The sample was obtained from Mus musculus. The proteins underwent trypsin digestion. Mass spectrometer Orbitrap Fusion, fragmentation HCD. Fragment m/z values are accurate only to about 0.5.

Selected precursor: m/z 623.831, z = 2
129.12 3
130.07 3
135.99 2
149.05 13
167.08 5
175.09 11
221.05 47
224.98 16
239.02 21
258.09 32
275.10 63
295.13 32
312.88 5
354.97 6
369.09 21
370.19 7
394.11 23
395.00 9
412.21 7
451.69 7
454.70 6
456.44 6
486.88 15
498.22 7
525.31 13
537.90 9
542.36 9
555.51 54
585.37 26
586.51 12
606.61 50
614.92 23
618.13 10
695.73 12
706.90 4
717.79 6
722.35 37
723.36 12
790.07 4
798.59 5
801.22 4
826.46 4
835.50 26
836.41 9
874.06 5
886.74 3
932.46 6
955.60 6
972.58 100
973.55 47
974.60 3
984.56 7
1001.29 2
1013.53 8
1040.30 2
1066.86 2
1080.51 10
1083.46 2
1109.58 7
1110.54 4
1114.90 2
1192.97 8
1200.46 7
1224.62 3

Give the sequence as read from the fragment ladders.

With m/z 623.831 and charge 2+, the precursor has a neutral mass of 1245.647 Da.

y ions, from the C-terminus, starting at water plus a proton (19.018):
y1 175.09: +156.07 = R
y(n) 585.37: +410.28 = an unassigned stretch
y(n) 722.35: +136.98 = H
y(n) 835.50: +113.15 = L/I
y(n) 972.58: +137.08 = H
y(n) 1109.58: +137.00 = H
Last y -> MH+ (whole peptide): 137.07 = H

b series (read from the N-terminus; start 1.007, a proton):
b2 275.10: +274.09 = a mass that would fit H + H
b3 412.21: +137.11 = H
b4 525.31: +113.10 = L/I

Sequence with mass gaps: HHHLH[410.28]R. Read L as L or I.

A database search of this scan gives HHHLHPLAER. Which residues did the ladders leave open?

The gap of 410.28 is PLAE, calculated 410.217.
The peptide's calculated mass is 1245.648 Da.

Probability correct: 99%
Assigned peaks: 175.09 = y1, 275.10 = b2, 394.11 = b3-H2O, 395.00 = b3-H2O iso1, 412.21 = b3, 486.88 = y8++, 525.31 = b4, 555.51 = y9++, 585.37 = y5, 586.51 = y5 iso1, 614.92 = precursor-H2O++, 722.35 = y6, 723.36 = y6 iso1, 835.50 = y7, 836.41 = y7 iso1, 955.60 = y8-NH3, 972.58 = y8, 973.55 = y8 iso1, 1109.58 = y9, 1110.54 = y9 iso1